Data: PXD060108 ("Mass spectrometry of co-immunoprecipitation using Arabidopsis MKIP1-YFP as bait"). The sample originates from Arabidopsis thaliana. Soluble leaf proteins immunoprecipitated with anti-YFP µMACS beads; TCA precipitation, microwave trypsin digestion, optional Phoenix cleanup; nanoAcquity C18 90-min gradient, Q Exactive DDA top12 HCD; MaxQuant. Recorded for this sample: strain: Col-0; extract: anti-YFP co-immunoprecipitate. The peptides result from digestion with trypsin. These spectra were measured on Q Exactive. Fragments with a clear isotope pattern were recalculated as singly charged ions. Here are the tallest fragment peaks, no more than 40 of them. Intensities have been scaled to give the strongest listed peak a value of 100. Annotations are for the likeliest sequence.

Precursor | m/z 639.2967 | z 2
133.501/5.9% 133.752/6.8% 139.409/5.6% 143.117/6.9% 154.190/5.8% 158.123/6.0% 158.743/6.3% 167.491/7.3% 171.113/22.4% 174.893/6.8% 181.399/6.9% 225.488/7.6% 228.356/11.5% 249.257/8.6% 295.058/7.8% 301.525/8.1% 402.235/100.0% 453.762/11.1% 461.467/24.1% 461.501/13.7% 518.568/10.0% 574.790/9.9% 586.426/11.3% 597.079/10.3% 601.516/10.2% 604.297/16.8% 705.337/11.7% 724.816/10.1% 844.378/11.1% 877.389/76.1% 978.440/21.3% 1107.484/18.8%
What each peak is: 402.24 -> y4 | 877.39 -> y9 | 171.11 -> b2 | 978.44 -> y10 | 1107.48 -> y11 | 604.30 -> y6 | 705.34 -> y7 | 143.12 -> a2
Assignment: VAETGDTSDPSAK (prob. 0.99)
Monoisotopic mass: 1276.5783 Da | Bonds covered: 6 of 12 | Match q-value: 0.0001 | Precursor neutral mass: 1276.579 Da